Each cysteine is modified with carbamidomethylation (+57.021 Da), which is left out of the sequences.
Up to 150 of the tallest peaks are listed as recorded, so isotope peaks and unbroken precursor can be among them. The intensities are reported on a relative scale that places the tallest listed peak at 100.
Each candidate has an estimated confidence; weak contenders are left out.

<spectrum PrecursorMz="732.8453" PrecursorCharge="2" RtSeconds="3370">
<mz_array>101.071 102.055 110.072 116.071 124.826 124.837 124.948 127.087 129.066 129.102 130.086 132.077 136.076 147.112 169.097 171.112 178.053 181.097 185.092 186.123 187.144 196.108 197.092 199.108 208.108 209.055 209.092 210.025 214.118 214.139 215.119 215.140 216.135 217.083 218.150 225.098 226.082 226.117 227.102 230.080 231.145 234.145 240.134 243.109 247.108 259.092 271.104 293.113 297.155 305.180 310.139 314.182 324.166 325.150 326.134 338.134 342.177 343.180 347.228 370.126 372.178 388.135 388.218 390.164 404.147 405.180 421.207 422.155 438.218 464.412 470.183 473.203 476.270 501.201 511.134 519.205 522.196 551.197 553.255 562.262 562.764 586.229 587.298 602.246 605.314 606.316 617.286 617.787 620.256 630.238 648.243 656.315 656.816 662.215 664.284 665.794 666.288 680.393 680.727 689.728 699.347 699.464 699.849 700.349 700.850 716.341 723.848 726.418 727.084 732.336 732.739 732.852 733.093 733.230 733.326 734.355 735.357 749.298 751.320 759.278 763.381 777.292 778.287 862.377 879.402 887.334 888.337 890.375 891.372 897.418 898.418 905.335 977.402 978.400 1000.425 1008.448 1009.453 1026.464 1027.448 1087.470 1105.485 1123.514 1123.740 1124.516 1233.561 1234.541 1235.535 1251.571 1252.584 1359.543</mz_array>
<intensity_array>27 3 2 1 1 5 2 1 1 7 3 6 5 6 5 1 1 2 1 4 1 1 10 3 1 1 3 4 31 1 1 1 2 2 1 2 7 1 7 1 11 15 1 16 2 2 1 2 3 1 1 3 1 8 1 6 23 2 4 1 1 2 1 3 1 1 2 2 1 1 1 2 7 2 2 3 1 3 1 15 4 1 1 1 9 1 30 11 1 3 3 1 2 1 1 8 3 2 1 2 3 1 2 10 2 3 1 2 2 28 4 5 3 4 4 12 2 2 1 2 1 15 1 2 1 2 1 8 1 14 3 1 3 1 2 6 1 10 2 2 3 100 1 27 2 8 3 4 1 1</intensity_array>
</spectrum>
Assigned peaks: 147.112 y1 +K | 234.145 y2 +S | 347.228 y3 +I | 476.270 y4 +E | 605.314 y5 +E | 897.418 y7 +YE | 1026.464 y8 +E | 1123.514 y9 +P | 562.262 y9^2+ | 1251.571 y10 +Q | 214.118 b2 +VN | 342.177 b3 +Q | 129.102 y1-H2O | 130.086 y1-NH3 | 216.135 y2-H2O | 587.298 y5-H2O | 716.341 y6-H2O | 879.402 y7-H2O | 1008.448 y8-H2O | 553.255 y9-H2O^2+ | 1233.561 y10-H2O | 1234.541 y10-NH3 | 617.286 y10-H2O^2+ | 196.108 b2-H2O | 197.092 b2-NH3 | 324.166 b3-H2O | 325.150 b3-NH3 | 186.123 a2 | 314.182 a3 | 199.108 internal-PE-CO | 209.092 internal-PE-H2O | 226.117 internal-QP | 227.102 internal-PE | 243.109 internal-NQ | 259.092 internal-EE | 293.113 internal-EY | 370.126 internal-EEE-H2O | 372.178 internal-EEI | 388.135 internal-EEE | 390.164 internal-PEY | 404.147 internal-EYE-H2O | 422.155 internal-EYE | 519.205 internal-PEYE | 551.197 internal-EYEE | 777.292 internal-PEYEEE | 101.071 imm(Q) | 102.055 imm(E) | 136.076 imm(Y) | 215.119 b2 iso1 | 343.180 b3 iso1 | 562.764 y9^2+ iso1 | 606.316 y5 iso1 | 617.787 y10-H2O^2+ iso1 | 898.418 y7 iso1 | 1009.453 y8-H2O iso1 | 1124.516 y9 iso1 | 1235.535 y10-NH3 iso1 | 1252.584 y10 iso1
Peptide matches:
- VNQPEYEEEISK (0.99)
Formula: C63H97N15O25
Calculated mass: 1463.6780 Da
Mass error: -1.3 ppm
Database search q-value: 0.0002
Source protein: 2-oxoglutarate dehydrogenase complex component E1 (OGDH, Q02218)
Residues: 550-561
Protein's organism: Homo sapiens
Observed mass: 1463.676 Da
Cleavage: one end was not made by the enzyme

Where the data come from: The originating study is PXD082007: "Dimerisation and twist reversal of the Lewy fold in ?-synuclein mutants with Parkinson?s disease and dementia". Taxon: Homo sapiens. The sample: material: brain; extract: sarkosyl-insoluble fraction; method: label-free LC-MS/MS, Q Exactive Plus. Digest: trypsin. Ion dissociation was performed by HCD.